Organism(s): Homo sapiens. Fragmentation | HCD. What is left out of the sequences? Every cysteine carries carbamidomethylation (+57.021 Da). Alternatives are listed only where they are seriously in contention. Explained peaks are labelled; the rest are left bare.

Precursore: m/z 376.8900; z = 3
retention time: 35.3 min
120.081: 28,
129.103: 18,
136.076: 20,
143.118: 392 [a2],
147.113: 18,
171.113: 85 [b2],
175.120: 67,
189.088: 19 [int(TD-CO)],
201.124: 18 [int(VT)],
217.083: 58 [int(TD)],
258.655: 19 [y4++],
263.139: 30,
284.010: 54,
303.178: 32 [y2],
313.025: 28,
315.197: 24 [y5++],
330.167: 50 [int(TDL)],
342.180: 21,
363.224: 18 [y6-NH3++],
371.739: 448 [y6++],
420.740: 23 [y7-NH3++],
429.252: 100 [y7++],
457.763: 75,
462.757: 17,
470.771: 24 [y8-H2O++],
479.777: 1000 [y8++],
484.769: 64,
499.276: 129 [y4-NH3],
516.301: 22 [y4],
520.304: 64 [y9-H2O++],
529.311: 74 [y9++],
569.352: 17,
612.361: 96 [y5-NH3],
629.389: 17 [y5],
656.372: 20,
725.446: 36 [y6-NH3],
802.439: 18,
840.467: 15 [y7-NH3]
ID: AVTDLLGRRQ (very strong)
Theoretical neutral mass: 1127.6411 Da
Precursor mass error: +6.2 ppm
Cleavages seen: 7 of 9
Protein match: Actin nucleation-promoting factor WASL (WASL, O00401)
Neutral mass: 1127.648 Da